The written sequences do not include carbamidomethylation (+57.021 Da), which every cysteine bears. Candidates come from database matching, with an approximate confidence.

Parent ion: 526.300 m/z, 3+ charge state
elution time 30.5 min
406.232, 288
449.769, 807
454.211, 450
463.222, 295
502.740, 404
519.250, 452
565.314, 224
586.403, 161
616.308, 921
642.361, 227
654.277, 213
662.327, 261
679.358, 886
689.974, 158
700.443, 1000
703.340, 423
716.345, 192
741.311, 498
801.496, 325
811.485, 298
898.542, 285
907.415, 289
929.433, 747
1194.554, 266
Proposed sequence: GVAHSLNPTNNLVLK (90%)
Modified residues: none
Fragment ions: y6 = 700.443 | b7 = 679.358 | y8²⁺ = 449.769 | y7 = 801.496 | y8 = 898.542 | b7-NH3 = 662.327 | b6 = 565.314 | y5 = 586.403

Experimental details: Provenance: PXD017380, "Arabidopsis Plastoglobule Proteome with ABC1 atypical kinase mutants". The sample originates from Arabidopsis thaliana. Recorded for this sample: strain: Col-0; time: 2.5 weeks growth; medium: soil, 16 hour photoperiod. The proteins had been digested by trypsin. Instrument used: Q Exactive.